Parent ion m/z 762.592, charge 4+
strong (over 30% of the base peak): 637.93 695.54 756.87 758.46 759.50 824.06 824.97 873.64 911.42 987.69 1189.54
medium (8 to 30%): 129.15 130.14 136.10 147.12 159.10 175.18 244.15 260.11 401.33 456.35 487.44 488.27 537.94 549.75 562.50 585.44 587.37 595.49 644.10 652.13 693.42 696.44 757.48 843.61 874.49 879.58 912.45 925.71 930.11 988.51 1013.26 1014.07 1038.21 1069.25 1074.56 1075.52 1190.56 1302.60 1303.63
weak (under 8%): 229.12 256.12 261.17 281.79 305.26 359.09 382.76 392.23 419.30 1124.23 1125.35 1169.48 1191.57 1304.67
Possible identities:
1) GSEKGRADGDWDDQEVLDYFSDKESAK, 99%
Modified residues: none | Monoisotopic mass: 3046.3428 Da | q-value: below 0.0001 | From protein: Bcl-2-associated transcription factor 1 (Bclaf1, Q8K019) | Residues: 363-389 | Precursor neutral mass: 3046.339 Da | Order taken from the database: G1-E3, K4-D8, G9-D10, W11-D12, Q14-E15, S21-D22, K23-E24, S25-A26
Interpreted peaks: 824.06: b15^2+, 758.46: prec-H2O^4+, 873.64: b16^2+, 756.87: y13-H2O^2+, 987.69: b18^2+, 637.93: b12^2+, 695.54: b13^2+, 1189.54: y10, 911.42: y8, 129.15: y1-H2O, 136.10: Y immonium, 537.94: y9^2+, 652.13: y11^2+, 1190.56: y10 isotope, 159.10: W immonium, 912.45: y8 isotope, 1074.56: y9, 487.44: b10^2+, 1302.60: y11, 401.33: b8^2+, 1303.63: y11 isotope, 147.12: y1, 595.49: y10^2+, 456.35: y8^2+, 549.75: b15^3+, 1069.25: b19^2+, 925.71: y24^3+, 1038.21: y17^2+, 930.11: b17^2+, 1075.52: y9 isotope, 562.50: y5, 587.37: a6, 1124.23: y19^2+, 305.26: y3, 382.76: y7^2+, 281.79: y5^2+, 256.12: b3-H2O

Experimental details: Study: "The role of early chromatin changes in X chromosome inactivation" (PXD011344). Sample source (organism): Mus musculus. Conditions of this sample: strain: TX1072 female embryonic stem cell line or derived clone; material: embryonic stem cell nuclear extract; extract: anti-FLAG immunoprecipitation, on-bead digest. The protease here was trypsin. Peptides were fragmented with HCD and the spectra were recorded on Orbitrap Fusion. The fragment scans are low resolution (about ±0.5 m/z).